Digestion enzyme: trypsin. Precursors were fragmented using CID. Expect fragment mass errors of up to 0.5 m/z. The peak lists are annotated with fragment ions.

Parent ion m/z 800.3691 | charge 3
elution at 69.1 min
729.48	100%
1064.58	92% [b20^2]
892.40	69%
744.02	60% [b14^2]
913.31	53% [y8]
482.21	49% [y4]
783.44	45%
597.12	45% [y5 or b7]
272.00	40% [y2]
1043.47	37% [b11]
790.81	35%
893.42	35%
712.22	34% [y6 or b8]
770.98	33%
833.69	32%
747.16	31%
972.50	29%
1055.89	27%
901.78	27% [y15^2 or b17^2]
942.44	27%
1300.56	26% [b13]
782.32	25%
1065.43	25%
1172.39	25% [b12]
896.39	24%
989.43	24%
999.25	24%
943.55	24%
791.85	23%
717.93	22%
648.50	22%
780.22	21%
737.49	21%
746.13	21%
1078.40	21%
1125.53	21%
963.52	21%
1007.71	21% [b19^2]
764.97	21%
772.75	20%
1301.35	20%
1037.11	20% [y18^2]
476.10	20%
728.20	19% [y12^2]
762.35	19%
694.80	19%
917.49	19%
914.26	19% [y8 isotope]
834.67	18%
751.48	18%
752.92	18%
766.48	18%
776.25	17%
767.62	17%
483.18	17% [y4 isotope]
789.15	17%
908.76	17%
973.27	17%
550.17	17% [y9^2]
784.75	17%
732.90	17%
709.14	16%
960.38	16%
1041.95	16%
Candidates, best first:
* AALAQAADCEVEQWNSDDPIPR, 0.99
Elemental formula: C101H155N29O37S
Theoretical neutral mass: 2398.0859 Da
Precursor mass error: -0.2 ppm
Cleavages seen: 9 of 21